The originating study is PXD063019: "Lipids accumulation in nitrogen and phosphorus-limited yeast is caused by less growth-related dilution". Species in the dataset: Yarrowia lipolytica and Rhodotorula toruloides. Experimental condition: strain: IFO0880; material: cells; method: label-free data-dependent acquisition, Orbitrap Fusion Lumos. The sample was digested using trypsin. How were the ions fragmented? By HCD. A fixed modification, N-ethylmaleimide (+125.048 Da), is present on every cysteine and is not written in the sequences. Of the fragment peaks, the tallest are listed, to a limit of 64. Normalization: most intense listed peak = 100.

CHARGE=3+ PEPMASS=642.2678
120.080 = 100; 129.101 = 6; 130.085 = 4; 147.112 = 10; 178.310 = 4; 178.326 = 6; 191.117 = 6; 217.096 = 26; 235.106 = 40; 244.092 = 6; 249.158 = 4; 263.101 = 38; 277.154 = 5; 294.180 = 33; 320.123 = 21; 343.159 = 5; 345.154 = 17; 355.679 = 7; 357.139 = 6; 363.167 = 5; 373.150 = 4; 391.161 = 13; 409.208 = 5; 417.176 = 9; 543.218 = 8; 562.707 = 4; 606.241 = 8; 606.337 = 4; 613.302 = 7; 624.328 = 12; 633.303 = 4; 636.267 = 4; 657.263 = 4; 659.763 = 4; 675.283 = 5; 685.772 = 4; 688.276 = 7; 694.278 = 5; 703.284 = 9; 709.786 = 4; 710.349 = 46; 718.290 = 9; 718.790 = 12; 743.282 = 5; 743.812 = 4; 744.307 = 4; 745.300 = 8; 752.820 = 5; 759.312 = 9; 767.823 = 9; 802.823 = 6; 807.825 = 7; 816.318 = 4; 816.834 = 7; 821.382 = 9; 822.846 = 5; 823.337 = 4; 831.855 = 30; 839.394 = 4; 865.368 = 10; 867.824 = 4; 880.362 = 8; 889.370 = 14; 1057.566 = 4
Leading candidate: FDGAVSSALANEPGFDFK with an iron(III) ion in place of three protons (+52.911 Da); the site is not settled
Conf.: probable, 90%
Lower-ranked matches: n/a
Observed mass: 1923.782 Da
Peak annotations: 120.080 is immonium F, 710.349 is y(6), 235.106 is a(2), 263.101 is b(2), 294.180 is y(2), 831.855 is y(16) 2+, 320.123 is b(3), 889.370 is y(17) 2+, 391.161 is b(4), 718.790 is y(13) 2+ iso1, 147.112 is y(1), 417.176 is internal-PGFD, 767.823 is y(14) 2+, 718.290 is y(13) 2+, 759.312 is y(14)-NH3 2+, 880.362 is y(17)-H2O 2+, 613.302 is y(5), 355.679 is y(6) 2+, 129.101 is y(1)-H2O, 244.092 is internal-DGA, 277.154 is y(2)-NH3, 409.208 is y(3), 343.159 is internal-DGAV, 363.167 is a(4), 822.846 is y(16)-H2O 2+, 130.085 is y(1)-NH3, 823.337 is y(16)-NH3 2+, 636.267 is precursor-H2O 3+, 373.150 is b(4)-H2O